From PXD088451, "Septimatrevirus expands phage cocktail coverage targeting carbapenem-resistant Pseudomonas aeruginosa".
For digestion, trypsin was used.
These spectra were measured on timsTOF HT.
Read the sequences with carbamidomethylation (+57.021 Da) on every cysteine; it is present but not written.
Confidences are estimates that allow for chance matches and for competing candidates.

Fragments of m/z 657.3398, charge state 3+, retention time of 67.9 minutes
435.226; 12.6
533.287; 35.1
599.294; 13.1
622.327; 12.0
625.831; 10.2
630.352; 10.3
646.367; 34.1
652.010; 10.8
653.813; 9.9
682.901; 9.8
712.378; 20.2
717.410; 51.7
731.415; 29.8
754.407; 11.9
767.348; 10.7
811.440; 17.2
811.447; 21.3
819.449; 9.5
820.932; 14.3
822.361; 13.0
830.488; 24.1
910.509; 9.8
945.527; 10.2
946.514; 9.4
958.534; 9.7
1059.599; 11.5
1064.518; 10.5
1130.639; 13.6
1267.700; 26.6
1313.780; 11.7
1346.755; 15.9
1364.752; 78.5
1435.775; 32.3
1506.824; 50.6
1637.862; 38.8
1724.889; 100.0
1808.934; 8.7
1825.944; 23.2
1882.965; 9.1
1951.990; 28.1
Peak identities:
533.287 → y4
625.831 → y12-NH3++
646.367 → y5
653.813 → b15-H2O++
717.410 → y6
822.361 → b9-H2O
830.488 → y7
1059.599 → y10
1130.639 → y11
1267.700 → y12
1346.755 → y13-H2O
1364.752 → y13
1435.775 → y14
1506.824 → y15
1637.862 → y16
1724.889 → y17
1808.934 → y18-NH3
1825.944 → y18
1882.965 → y19
Best match: SGTSMAAPHATGALALVMQR
Conf.: 99%
Alternatives: none in contention
PTMs: none
Share of listed intensity explained: 67%
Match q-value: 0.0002
Order not shown by the fragments: T11-A13, V17-R20